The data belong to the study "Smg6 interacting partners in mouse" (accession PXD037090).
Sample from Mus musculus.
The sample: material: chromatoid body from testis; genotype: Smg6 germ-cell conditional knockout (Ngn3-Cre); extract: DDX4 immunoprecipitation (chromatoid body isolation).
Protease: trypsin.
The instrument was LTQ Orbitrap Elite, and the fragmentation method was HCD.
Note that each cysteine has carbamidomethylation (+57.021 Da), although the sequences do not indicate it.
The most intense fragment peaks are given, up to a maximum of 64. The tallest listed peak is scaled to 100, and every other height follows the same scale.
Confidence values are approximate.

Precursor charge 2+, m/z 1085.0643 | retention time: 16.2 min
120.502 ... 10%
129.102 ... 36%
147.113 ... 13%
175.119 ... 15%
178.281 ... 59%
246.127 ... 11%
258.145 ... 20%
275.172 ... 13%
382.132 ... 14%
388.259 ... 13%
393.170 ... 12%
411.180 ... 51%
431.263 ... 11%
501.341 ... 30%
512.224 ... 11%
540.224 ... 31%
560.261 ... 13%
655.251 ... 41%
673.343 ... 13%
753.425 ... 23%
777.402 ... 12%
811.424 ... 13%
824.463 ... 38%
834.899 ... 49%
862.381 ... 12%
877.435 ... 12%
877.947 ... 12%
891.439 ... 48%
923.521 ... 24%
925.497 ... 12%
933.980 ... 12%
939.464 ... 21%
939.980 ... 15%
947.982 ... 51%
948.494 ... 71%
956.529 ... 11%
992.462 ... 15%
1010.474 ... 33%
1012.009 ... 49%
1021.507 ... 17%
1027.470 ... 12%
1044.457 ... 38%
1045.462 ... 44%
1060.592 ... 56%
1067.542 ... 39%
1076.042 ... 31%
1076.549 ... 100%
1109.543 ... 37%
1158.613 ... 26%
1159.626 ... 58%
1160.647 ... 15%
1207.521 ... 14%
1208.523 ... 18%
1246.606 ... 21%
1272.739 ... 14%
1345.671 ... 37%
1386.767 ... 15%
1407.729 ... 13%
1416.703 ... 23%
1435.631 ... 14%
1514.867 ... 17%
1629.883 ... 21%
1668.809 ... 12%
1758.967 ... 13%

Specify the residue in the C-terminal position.
K, that is, lysine.

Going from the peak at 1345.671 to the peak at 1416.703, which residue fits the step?
A residue mass of 71.037, that of alanine (A), matches the observed gap of 71.032.

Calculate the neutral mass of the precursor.
The neutral mass is 2168.114 Da, from (m/z − 1.00728) × 2.

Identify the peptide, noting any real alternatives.
- CLHEDKNLVHVAHDLIQK (very strong)

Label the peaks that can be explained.
129.10 (y1-H2O), 147.11 (y1), 246.13 (a2), 258.15 (y2-NH3), 275.17 (y2), 388.26 (y3), 393.17 (b3-H2O), 411.18 (b3), 501.34 (y4), 540.22 (b4), 655.25 (b5), 673.34 (b11++), 753.43 (y6), 824.46 (y7), 834.90 (b14++), 891.44 (b15++), 923.52 (y8), 939.46 (b16-NH3++), 939.98 (y16-NH3++), 947.98 (b16++), 948.49 (y16++), 992.46 (b8-H2O), 1010.47 (b8), 1012.01 (b17++), 1060.59 (y9), 1076.04 (precursor-H2O++), 1076.55 (precursor-NH3++), 1109.54 (b9), 1246.61 (b10), 1272.74 (y11), 1345.67 (b11), 1386.77 (y12), 1416.70 (b12), 1514.87 (y13), 1629.88 (y14), 1668.81 (b14), 1758.97 (y15)

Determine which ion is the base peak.
That peak, m/z 1076.549, is precursor-NH3++: the whole peptide after loss of ammonia.

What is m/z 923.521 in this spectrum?
Identity of m/z 923.521: y8 - the last 8 residues (VAHDLIQK), charge 1+.

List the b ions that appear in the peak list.
b3, b4, b5, b8, b9, b10, b11, b12, b14, b15, b16 and b17.

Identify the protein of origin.
Protein FAM118B (Fam118b, Q8C569), residues 93 to 110.